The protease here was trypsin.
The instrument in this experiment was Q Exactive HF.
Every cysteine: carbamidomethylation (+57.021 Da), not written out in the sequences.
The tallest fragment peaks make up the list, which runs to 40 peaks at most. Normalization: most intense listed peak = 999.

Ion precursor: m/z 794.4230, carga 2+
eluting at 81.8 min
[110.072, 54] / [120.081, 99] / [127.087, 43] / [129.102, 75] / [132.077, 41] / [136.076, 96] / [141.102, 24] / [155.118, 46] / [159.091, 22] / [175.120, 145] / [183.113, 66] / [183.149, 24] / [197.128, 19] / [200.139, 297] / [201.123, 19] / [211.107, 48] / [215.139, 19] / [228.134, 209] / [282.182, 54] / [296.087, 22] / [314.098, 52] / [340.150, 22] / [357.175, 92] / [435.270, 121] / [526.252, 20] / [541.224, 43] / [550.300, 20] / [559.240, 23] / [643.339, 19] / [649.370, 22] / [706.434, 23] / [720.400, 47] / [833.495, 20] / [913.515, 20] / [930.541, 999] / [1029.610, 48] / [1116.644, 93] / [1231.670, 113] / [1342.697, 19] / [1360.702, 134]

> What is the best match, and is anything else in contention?
#1 NLEDSVPLAVDFIR (confident, 99%)

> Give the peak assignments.
y_1 at 175.12 | y_3 at 435.27 | y_4 at 550.30 | y_5 at 649.37 | y_6 at 720.40 | y_7 at 833.50 | y_8 at 930.54 | y_9 at 1029.61 | y_10 at 1116.64 | y_11 at 1231.67 | y_12 at 1360.70 | b_2 at 228.13 | b_3 at 357.18 | b_5 at 559.24 | y_8-NH3 at 913.52 | y_12-H2O at 1342.70 | b_2-NH3 at 211.11 | b_3-NH3 at 340.15 | b_5-H2O at 541.22 | a_2 at 200.14 | internal VP at 197.13 | internal PLA at 282.18 | imm(F) at 120.08

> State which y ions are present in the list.
y1, y3, y4, y5, y6, y7, y8, y9, y10, y11 and y12.

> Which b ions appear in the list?
b2, b3 and b5.

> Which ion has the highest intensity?
The peak at m/z 930.541 comes from y_8, that is, the last 8 residues (PLAVDFIR), charge 1+.